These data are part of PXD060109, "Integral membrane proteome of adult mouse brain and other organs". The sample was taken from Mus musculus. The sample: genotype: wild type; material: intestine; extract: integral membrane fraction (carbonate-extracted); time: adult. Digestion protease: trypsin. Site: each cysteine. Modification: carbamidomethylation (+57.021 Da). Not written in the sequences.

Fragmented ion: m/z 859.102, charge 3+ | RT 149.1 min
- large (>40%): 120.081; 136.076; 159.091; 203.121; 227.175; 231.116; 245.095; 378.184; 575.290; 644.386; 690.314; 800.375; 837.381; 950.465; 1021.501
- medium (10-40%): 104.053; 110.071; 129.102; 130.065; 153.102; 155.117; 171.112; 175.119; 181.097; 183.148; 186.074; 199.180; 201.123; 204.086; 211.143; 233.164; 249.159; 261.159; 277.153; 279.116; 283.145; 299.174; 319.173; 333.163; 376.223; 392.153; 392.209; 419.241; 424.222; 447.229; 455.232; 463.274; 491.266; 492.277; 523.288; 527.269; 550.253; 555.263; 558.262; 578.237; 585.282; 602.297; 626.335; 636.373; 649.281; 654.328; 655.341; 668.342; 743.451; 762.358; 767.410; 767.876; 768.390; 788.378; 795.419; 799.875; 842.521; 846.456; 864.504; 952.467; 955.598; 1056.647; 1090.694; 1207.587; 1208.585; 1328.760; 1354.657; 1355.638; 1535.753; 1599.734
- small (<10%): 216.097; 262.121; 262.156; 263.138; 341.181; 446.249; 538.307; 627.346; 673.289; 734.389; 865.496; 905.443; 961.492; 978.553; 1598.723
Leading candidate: VMFLYIPLPM(ox)FWALFDQQGSR
Conf.: 99%
PTMs: oxidation on M10 | Formula: C124H179N27O29S2 | Matched intensity: 67% | Backbone bonds with an ion: 17 of 20 | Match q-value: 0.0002 | Organism: Mus musculus
Matched peaks: 104.053 [Imm-M]; 120.081 [Imm-F]; 136.076 [Imm-Y]; 159.091 [Imm-W]; 175.119 [y1+]; 183.148 [internal IP-CO]; 203.121 [a2+]; 211.143 [internal IP]; 231.116 [b2+]; 233.164 [internal FL-CO]; 245.095 [internal PM(ox)]; 249.159 [internal LY-CO]; 261.159 [internal FL]; 262.156 [y2+]; 277.153 [internal LY]; 279.116 [internal MF]; 319.173 [y3+]; 378.184 [b3+]; 424.222 [internal FLY]; 447.229 [y4+]; 455.232 [internal PLPM(ox)]; 463.274 [a4+]; 491.266 [b4+]; 555.263 [internal MFLY]; 558.262 [y5-NH3+]; 575.290 [y5+]; 602.297 [internal PLPM(ox)F]; 626.335 [a5+]; 649.281 [internal PM(ox)FWA]; 654.328 [b5+]; 673.289 [y6-NH3+]; 690.314 [y6+]; 762.358 [internal PM(ox)FWAL]; 767.410 [b6+]; 767.876 [y13-CH4SO++]; 788.378 [internal PLPM(ox)FW]; 799.875 [y13++]; 800.375 [y13++ isotope]; 837.381 [y7+]; 846.456 [b7-H2O+]; 950.465 [y8+]; 952.467 [y16-H2O++]; 961.492 [y16++]; 1021.501 [y9+]; 1207.587 [y10+]; 1208.585 [y10+ isotope]; 1354.657 [y11+]; 1598.723 [y13+]; 1599.734 [y13+ isotope]